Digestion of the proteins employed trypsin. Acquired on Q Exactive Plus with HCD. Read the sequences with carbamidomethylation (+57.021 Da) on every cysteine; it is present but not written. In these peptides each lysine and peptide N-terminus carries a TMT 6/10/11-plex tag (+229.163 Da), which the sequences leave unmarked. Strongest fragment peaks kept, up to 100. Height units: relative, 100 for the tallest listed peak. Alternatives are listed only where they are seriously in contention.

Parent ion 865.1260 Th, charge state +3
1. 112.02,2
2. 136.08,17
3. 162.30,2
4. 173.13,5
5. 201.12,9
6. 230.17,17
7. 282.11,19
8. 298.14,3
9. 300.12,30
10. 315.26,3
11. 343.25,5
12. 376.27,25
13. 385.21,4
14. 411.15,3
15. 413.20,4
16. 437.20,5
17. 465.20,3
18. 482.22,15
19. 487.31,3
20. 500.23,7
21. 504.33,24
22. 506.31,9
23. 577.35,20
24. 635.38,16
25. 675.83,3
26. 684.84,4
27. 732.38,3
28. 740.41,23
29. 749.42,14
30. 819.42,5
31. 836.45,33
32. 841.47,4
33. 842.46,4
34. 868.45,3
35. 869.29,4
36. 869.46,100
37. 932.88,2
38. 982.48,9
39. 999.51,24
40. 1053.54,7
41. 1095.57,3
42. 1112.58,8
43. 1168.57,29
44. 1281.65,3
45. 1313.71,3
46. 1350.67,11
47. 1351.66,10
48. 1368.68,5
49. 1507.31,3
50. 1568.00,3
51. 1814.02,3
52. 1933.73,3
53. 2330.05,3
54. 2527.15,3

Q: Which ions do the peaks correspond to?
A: 376.27 [y1 +K] | 504.33 [y2 +Q] | 635.38 [y3 +M] | 749.42 [y4 +N] | 836.45 [y5 +S] | 999.51 [y6 +Y] | 1112.58 [y7 +L] | 343.25 [b1 +L] | 506.31 [b2 +Y] | 577.35 [b3 +A] | 740.41 [b4 +Y] | 869.46 [b5 +E] | 1053.54 [b7 +PS] | 1168.57 [b8 +D] | 1281.65 [b9 +I] | 1368.68 [b10 +S] | 487.31 [y2-NH3] | 732.38 [y4-NH3] | 819.42 [y5-NH3] | 982.48 [y6-NH3] | 1095.57 [y7-NH3] | 1350.67 [b10-H2O] | 315.26 [a1] | 173.13 [int IS-CO] | 201.12 [int IS] | 282.11 [int PSD-H2O] | 300.12 [int PSD] | 413.20 [int PSDI] | 500.23 [int PSDIS] | 136.08 [imm Y] | 230.17 [cleaved tag]

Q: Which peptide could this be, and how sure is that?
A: LYAYEPSDISLLYSNMQK 99%